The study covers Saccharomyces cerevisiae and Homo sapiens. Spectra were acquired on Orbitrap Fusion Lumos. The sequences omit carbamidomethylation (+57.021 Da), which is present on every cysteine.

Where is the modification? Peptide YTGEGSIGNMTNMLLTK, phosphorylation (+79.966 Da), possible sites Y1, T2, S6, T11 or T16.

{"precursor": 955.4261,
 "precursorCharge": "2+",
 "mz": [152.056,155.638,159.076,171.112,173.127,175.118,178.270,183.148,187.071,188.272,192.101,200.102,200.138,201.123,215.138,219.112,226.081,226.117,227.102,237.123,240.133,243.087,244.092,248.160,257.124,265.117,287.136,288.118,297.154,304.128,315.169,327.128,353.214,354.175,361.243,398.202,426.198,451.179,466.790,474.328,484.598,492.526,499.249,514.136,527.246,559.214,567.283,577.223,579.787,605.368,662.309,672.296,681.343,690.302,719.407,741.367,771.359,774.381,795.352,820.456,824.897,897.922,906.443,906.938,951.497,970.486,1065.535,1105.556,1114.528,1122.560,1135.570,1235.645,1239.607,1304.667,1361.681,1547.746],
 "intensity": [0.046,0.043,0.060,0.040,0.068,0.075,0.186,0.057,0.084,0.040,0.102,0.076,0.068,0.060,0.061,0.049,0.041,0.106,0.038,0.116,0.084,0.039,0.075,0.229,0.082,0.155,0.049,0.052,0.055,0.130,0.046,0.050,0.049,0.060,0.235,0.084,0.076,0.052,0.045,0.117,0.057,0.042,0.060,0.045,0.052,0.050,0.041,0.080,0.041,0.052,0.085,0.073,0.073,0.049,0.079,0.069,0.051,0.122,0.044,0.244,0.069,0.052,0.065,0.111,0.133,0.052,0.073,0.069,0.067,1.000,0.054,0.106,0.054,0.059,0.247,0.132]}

It sits on S6: YTGEGS(+79.97)IGNMTNMLLTK. Localization to S6 is in line with b2 at 265.117 and b4 at 451.179; localization to T2 is not. The modification must be on S6, not on Y1, to fit b2 at 265.117 and b4 at 451.179. y7 at 820.456, y8 at 951.497 and y10 at 1122.560 will fit S6 but will not fit T11.

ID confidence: almost certain, 99%
Fragment assignments: {"y2": 248.160, "y3": 361.243, "y4": 474.328, "y5": 605.368, "y6": 719.407, "y7": 820.456, "y8": 951.497, "y9": 1065.535, "y10": 1122.560, "y11": 1235.645, "b2": 265.117, "b4": 451.179, "y12-H3PO4": 1304.667, "y13-H3PO4": 1361.681, "y13-H3PO4++": 681.343, "y15-H3PO4": 1547.746, "y15-H3PO4++": 774.381, "y16-H3PO4++": 824.897, "b3-H2O": 304.128, "b6-H3PO4": 577.223, "b7-H3PO4": 690.302, "a2": 237.123, "internal TG": 159.076, "internal IG": 171.112, "internal GE": 187.071, "internal LT": 215.138, "internal GEG-H2O": 226.081, "internal GEG": 244.092, "internal TGE": 288.118}